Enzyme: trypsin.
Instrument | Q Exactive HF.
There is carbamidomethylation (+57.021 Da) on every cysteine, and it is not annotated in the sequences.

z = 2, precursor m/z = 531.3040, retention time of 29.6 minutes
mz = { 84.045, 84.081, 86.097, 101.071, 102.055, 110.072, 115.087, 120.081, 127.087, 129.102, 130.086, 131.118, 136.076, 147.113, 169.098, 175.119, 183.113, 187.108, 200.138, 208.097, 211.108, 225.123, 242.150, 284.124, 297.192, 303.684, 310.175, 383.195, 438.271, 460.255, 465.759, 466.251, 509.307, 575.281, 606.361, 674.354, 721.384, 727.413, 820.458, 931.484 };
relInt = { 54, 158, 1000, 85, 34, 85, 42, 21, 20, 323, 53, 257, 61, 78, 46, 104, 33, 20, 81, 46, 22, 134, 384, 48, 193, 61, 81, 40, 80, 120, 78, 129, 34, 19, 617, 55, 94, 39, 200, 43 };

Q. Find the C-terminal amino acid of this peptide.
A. The residue is lysine (K).

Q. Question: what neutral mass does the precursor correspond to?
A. Neutral mass: 1060.593 Da; formula: (m/z − 1.00728) × 2.

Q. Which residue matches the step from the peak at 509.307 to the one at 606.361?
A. The spacing comes out at 97.054. That corresponds to proline (P), residue mass 97.053.

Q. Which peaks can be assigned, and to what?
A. 84.045 -> imm. Q-NH3 | 84.081 -> imm. K-NH3 | 86.097 -> imm. L/I | 101.071 -> imm. Q | 129.102 -> y1-H2O | 130.086 -> y1-NH3 | 136.076 -> imm. Y | 147.113 -> y1 | 169.098 -> internal PA | 200.138 -> internal AK | 225.123 -> b2-NH3 | 242.150 -> b2 | 284.124 -> internal DPA | 297.192 -> internal PAK | 303.684 -> y5 2+ | 310.175 -> y2 | 383.195 -> internal VDPA | 438.271 -> y3 | 460.255 -> internal PAKY | 465.759 -> y8-H2O 2+ | 466.251 -> y8-NH3 2+ | 509.307 -> y4 | 606.361 -> y5 | 721.384 -> y6 | 820.458 -> y7 | 931.484 -> y8-NH3

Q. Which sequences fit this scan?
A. {"IQVDPAKYK": "very strong"}

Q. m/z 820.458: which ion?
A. m/z 820.458 is labelled y7, which refers to the last 7 residues (VDPAKYK), charge 1+.

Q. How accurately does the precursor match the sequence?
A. The m/z calculates to 531.3031, so the error is +1.6 ppm.

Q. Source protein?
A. Uncharacterized protein (DPMN_000469, A0A9D4MFE8), residues 69 to 77; the same sequence is also encoded elsewhere (other genes: 1).

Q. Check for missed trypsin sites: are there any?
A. n = 1; after K7.